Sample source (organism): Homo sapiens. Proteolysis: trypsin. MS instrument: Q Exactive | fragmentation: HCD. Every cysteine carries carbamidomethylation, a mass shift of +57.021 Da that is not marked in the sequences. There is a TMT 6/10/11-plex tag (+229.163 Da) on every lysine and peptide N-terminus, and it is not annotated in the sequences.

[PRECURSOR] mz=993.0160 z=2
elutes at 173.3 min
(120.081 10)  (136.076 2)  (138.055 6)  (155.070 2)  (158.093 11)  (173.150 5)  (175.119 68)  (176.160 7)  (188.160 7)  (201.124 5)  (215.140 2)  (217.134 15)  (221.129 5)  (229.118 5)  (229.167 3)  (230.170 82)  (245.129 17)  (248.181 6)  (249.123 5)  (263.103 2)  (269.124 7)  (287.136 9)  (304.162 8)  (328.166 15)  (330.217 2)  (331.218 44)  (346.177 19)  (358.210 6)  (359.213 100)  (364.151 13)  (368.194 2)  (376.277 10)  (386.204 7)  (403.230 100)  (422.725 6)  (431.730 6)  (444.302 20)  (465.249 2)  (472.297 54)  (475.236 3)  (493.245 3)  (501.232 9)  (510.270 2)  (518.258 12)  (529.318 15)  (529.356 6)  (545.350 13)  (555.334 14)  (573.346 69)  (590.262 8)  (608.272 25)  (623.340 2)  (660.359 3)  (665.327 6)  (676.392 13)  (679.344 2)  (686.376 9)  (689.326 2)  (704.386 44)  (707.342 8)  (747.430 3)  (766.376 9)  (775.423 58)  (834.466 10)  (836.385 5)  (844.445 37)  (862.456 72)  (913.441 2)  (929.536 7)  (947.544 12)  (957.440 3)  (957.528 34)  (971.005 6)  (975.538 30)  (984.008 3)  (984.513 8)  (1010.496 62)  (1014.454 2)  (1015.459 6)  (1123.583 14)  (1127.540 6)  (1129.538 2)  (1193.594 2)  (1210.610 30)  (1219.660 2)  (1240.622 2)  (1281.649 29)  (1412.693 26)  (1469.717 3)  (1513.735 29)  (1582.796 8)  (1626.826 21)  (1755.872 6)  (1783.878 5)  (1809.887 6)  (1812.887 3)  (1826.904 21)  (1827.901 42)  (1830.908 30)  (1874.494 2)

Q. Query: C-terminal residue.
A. R, that is, arginine.

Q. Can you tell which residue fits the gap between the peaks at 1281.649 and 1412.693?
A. Measured gap 131.044 versus residue mass 131.040: a match to methionine (M).

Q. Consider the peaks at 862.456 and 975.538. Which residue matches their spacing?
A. For a gap of 113.082, the match is leucine or isoleucine (L/I), with residue mass 113.084.

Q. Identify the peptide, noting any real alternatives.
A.
1. ELTMASLPFTFDVER, 99%

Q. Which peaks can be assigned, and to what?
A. {"120.081": "imm F", "158.093": "y1-NH3", "175.119": "y1", "201.124": "int SL", "215.140": "int LT", "217.134": "int PF-CO", "221.129": "int FT-CO", "229.118": "int VE", "230.170": "tag ion", "245.129": "int PF", "249.123": "int FT", "263.103": "int FD", "287.136": "y2-NH3", "304.162": "y2", "328.166": "int PFT-H2O", "331.218": "a1", "346.177": "int PFT", "358.210": "int LPF", "359.213": "b1", "364.151": "int TFD", "386.204": "y3-NH3", "403.230": "y3", "444.302": "a2", "472.297": "b2", "493.245": "int PFTF", "501.232": "y4-NH3", "518.258": "y4", "545.350": "a3", "555.334": "b3-H2O", "573.346": "b3", "608.272": "int PFTFD", "665.327": "y5", "676.392": "a4", "686.376": "b4-H2O", "704.386": "b4", "707.342": "int PFTFDV", "747.430": "a5", "766.376": "y6", "775.423": "b5", "834.466": "a6", "844.445": "b6-H2O", "862.456": "b6", "913.441": "y7", "947.544": "a7", "957.528": "b7-H2O", "975.538": "b7", "984.008": "prec-H2O++", "984.513": "prec-NH3++", "1010.496": "y8", "1123.583": "y9", "1193.594": "y10-NH3", "1210.610": "y10", "1219.660": "b9", "1281.649": "y11", "1412.693": "y12", "1513.735": "y13", "1582.796": "b12", "1626.826": "y14"}

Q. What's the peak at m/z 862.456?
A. The peak at m/z 862.456 is the ion b6, which here means the first 6 residues (ELTMAS), charge 1+.

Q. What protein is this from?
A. 5'-3' exoribonuclease 2 (XRN2, Q9H0D6), residues 316 to 330.